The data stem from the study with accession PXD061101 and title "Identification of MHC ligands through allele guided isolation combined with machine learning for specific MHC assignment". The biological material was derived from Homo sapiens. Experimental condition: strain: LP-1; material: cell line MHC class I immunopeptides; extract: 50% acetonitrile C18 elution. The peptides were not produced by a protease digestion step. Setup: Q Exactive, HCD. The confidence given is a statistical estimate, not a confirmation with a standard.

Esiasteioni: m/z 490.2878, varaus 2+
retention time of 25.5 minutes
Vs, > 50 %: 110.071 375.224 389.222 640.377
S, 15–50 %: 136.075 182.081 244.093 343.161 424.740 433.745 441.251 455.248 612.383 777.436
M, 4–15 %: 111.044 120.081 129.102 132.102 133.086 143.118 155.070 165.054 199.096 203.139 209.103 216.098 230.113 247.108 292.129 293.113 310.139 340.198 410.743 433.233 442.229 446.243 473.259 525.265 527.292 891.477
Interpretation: AVREAIHAL - near certain, 98%
Mods: none
Molecular formula: C43H74N14O12
Monoisotopic mass: 978.5611 Da
Bonds covered: 4 of 8
Organism: Homo sapiens
Peak annotations: 110.071 -> imm. H, 389.222 -> b7++, 640.377 -> b6, 424.740 -> b8++, 612.383 -> a6, 777.436 -> b7, 340.198 -> y3, 203.139 -> y2, 132.102 -> y1, 527.292 -> b5, 209.103 -> internal HA, 143.118 -> a2